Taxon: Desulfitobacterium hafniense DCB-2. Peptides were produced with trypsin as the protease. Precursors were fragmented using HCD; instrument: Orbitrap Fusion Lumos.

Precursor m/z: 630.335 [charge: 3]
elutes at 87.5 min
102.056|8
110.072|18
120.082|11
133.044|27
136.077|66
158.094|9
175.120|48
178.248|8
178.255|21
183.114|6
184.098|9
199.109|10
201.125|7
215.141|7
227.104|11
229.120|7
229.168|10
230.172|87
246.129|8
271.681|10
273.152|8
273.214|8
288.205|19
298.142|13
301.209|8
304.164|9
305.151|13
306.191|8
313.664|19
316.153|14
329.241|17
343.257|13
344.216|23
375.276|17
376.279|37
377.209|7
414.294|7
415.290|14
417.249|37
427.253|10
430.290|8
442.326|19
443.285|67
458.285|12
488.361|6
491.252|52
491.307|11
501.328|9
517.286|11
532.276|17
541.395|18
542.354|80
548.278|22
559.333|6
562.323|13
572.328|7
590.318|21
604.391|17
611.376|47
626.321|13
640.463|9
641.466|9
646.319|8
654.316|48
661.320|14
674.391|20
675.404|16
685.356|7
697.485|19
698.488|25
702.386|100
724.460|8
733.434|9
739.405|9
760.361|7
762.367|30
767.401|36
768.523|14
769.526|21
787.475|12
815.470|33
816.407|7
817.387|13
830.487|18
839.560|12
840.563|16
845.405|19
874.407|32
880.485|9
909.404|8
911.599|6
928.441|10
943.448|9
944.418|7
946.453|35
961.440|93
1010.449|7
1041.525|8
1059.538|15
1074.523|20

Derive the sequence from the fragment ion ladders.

With a charge of 3+, the precursor at m/z 630.335 amounts to 1887.983 Da as a neutral molecule.

Series: y; read from: C-terminus; start: water plus a proton (19.018):
y1 175.120: +156.102 = R
y2 304.164: +129.044 = E
y3 417.249: +113.085 = L/I
y4 532.276: +115.027 = D
y5 646.319: +114.043 = N
y6 760.361: +114.042 = N
y7 817.387: +57.026 = G
y8 874.407: +57.020 = G
y9 961.440: +87.033 = S
y10 1074.523: +113.083 = L/I
From the final y ion to the full peptide (MH+): 814.47 = unidentified residues

b ladder as read from the N-terminus, with a proton (1.007) as the base:
b1 344.216: +343.209 = N with the terminal +229.16
b2 443.285: +99.069 = V
b3 542.354: +99.069 = V
b4 702.386: +160.032 = C(+57.02)
b5 815.470: +113.084 = L/I

Match = (tmt)-NVVC(cam)IISGGNNDIER, mass (calc.) = 1887.968 Da. Telling L from I takes more than these masses.

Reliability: high, 99%
Marked peaks: E immonium 102.056; C(cam) immonium 133.044; y1-NH3 158.094; y1 175.120; tag ion 230.172; y2 304.164; b1 344.216; a2 415.290; y3 417.249; b2 443.285; y4 532.276; b3 542.354; y5 646.319; a4 674.391; b4-NH3 685.356; b4 702.386; y6 760.361; a5 787.475; b5 815.470; y7 817.387; y8 874.407; y9-NH3 944.418; y9 961.440; y10 1074.523